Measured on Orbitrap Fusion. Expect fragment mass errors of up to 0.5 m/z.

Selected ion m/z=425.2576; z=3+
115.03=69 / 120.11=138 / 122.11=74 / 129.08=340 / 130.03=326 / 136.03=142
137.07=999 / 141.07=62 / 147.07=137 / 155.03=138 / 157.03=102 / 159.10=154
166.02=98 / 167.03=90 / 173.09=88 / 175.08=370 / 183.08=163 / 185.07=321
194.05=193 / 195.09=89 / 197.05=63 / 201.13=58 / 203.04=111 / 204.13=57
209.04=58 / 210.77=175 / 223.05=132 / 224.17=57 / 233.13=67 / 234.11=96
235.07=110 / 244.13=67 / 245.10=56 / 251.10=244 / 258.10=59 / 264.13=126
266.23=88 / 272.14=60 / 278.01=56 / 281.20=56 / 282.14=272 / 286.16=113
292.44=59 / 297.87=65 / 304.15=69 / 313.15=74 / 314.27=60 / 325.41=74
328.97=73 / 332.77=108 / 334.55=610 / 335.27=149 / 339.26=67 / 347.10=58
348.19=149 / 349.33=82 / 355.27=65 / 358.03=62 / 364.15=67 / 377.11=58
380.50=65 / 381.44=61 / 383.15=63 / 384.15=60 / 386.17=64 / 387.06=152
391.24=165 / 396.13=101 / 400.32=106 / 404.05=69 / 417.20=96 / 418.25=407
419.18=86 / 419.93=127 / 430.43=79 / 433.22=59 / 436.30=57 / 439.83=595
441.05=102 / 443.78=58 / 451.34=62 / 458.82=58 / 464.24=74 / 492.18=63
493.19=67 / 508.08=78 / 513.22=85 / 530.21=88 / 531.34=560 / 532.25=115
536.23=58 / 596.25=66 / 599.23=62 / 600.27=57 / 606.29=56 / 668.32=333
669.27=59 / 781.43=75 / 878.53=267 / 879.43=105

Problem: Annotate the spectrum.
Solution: 185.07 y1+, 282.14 y2+, 418.25 y3+, 531.34 y4+, 266.23 y4++, 668.32 y5+, 334.55 y5++, 781.43 y6+, 391.24 y6++, 878.53 y7+, 439.83 y7++, 203.04 b2+, 396.13 b4+, 493.19 b5+, 606.29 b6+, 264.13 y2-H2O+, 175.08 a2+, 419.18 y3+ iso1, 532.25 y4+ iso1, 669.27 y5+ iso1, 879.43 y7+ iso1

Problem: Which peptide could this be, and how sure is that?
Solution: DSGK[Label:13C(6)15N(2)]PLHIK[Label:13C(6)15N(2)]PR[Label:13C(6)15N(4)]
Certainty: firm
Also possible: -

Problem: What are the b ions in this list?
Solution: b2, b4, b5 and b6.

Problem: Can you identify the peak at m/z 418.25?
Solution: m/z: 418.25 | Ion: y3+ | Description: the last 3 residues (KPR), charge 1+

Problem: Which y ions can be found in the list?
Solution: y1, y2, y3, y4, y5, y6 and y7.